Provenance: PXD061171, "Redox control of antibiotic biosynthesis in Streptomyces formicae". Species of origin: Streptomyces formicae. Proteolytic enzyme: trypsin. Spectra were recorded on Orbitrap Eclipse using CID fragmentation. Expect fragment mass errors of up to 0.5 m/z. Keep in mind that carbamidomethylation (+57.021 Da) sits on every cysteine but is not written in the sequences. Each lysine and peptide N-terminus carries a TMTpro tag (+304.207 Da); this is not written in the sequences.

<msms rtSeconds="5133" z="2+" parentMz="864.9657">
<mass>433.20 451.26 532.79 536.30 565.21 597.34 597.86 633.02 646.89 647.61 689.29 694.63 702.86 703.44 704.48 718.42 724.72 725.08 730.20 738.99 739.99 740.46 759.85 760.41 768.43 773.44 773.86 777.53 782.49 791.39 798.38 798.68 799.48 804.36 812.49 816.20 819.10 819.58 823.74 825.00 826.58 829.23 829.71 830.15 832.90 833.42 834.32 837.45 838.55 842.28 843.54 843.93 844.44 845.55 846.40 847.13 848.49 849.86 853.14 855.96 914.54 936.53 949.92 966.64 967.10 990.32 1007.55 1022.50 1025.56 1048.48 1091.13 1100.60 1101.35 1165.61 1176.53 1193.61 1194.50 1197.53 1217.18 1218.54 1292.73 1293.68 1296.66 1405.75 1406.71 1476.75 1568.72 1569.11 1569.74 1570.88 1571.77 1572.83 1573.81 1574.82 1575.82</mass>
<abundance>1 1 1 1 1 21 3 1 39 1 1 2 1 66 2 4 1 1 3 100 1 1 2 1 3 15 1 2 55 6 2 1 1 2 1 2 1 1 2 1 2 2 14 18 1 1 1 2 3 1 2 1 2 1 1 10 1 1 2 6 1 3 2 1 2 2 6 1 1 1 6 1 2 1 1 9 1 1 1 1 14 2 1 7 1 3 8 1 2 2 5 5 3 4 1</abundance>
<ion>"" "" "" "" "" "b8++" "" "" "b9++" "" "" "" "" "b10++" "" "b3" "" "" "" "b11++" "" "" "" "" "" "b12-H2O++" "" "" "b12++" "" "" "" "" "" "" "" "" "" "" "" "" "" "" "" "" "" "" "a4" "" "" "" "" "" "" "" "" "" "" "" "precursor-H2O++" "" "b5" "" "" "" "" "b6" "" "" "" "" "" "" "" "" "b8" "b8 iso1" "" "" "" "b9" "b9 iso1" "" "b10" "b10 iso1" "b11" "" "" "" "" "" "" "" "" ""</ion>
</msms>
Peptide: QREFAAGEVLASF (0.99)
Monoisotopic mass: 1727.9167 Da | Precursor error: +0.1 ppm | Bond coverage: 8 of 12 | Protein: cAMP-binding proteins-catabolite gene activator and regulatory subunit of cAMP-dependent protein kinase (KY5_5379, A0A291QFU9) | Organism: Streptomyces formicae | Residues the ladder does not order: Q1-E3, F4-A5, G7-E8